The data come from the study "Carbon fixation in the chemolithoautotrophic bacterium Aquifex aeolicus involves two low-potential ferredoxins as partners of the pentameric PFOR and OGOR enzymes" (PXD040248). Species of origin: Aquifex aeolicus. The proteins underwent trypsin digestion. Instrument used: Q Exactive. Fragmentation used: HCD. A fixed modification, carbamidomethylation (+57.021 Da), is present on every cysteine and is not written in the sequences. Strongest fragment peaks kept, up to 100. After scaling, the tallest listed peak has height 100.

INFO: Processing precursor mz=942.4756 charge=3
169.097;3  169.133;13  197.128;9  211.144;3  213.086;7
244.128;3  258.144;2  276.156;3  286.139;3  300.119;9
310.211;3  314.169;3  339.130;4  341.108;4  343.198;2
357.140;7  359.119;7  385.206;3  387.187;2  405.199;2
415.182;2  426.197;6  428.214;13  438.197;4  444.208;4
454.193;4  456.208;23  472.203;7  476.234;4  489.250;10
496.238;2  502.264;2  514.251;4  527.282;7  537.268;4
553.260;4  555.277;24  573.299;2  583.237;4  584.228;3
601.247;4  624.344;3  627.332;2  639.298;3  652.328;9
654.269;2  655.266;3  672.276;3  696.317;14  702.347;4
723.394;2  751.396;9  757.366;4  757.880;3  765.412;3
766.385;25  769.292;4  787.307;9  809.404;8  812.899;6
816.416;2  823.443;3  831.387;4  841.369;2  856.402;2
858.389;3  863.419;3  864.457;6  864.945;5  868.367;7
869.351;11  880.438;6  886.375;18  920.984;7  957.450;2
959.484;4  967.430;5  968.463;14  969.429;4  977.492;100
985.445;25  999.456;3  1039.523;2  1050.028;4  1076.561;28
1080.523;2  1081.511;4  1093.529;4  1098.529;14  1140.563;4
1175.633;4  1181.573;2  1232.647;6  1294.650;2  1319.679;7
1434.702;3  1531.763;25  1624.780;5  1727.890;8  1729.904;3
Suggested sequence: EDNIEADVVIPVPDSGVVPALGYAEEK (confidence 99%)
Mods: none; Calculated monoisotopic mass: 2824.4018 Da; Mass error: +1.1 ppm; Explained intensity: 79%; Order taken from the database: E1-N3, P11-V12, E26-K27
Assignments: int(PA) = 169.097, int(PV-CO) = 169.133, int(PV) = 197.128, int(IP) = 211.144, int(PD) = 213.086, int(SGV) = 244.128, y2-H2O = 258.144, y2 = 276.156, int(ADV) = 286.139, int(PDS) = 300.119, int(VIP) = 310.211, int(IEA) = 314.169, b3-H2O = 341.108, int(SGVV) = 343.198, int(PDSG) = 357.140, b3 = 359.119, int(ADVV) = 385.206, y3-H2O = 387.187, y3 = 405.199, int(EADV) = 415.182, int(NIEA) = 428.214, a4 = 444.208, b4-H2O = 454.193, int(PDSGV) = 456.208, b4 = 472.203, y4 = 476.234, y9++ = 489.250, int(PVPDS) = 496.238, int(PALGY) = 502.264, int(PVPDSG) = 553.260, int(PDSGVV) = 555.277, int(PALGYA) = 573.299, b5-H2O = 583.237, b5 = 601.247, y5 = 639.298, b6-H2O = 654.269, b6 = 672.276, y6 = 696.317, y15-NH3++ = 757.880, y15++ = 766.385, b7-H2O = 769.292, b7 = 787.307, y7 = 809.404, y8-NH3 = 863.419, b8-H2O = 868.367, b8-NH3 = 869.351, y8 = 880.438, b8 = 886.375, y18++ = 920.984, a9 = 957.450, y9-H2O = 959.484, b9-H2O = 967.430, y9 = 977.492, b9 = 985.445, y10 = 1076.561, b10-H2O = 1080.523, b10-NH3 = 1081.511, b10 = 1098.529, y11 = 1175.633, y12 = 1232.647, b12 = 1294.650, y13 = 1319.679, y14 = 1434.702, y15 = 1531.763, y17 = 1727.890